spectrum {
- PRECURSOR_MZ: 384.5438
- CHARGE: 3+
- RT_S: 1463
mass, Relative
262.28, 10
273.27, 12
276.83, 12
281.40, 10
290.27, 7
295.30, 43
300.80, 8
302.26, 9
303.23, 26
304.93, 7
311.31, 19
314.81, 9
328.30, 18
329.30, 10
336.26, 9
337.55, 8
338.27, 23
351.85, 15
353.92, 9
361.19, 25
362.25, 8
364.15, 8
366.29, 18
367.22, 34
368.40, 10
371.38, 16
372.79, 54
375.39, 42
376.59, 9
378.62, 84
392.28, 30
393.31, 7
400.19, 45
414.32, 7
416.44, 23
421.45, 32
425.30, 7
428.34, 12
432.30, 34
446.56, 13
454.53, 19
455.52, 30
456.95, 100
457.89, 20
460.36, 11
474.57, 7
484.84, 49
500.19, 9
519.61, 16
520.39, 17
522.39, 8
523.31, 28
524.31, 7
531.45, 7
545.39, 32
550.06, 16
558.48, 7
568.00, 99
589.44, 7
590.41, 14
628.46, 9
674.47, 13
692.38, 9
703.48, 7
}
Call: QLHVEIEQR
Confidence: 0.95
Mods: none
Molecular formula: C49H82N16O16
Calculated mass: 1150.6095 Da
Precursor mass error: +0.1 ppm
Share of listed intensity explained: 19%
Cleavages seen: 4 of 8
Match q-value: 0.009
Precursor neutral mass: 1150.610 Da
Order taken from the database: Q1-V4, Q8-R9
Ion assignments: {"378.62": "p-H2O³⁺", "432.30": "y3", "545.39": "y4", "303.23": "y2", "361.19": "b3-H2O or b6²⁺", "674.47": "y5", "273.27": "y4²⁺", "425.30": "b7²⁺", "589.44": "b5-H2O", "414.32": "y3-H2O", "703.48": "b6-NH3"}

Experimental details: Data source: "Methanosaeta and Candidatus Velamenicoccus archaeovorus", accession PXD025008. Experimental condition: run type: fraction series; organism: Methanosaeta and Candidatus Velamenicoccus archaeovorus (enrichment culture); material: cells; medium: methanogenic medium with limonene as carbon source; fraction: gel slice 10. The digesting enzyme was trypsin. MS2 spectra: CID, acquired on LTQ Orbitrap Velos. Fragment tolerance: 0.5 m/z.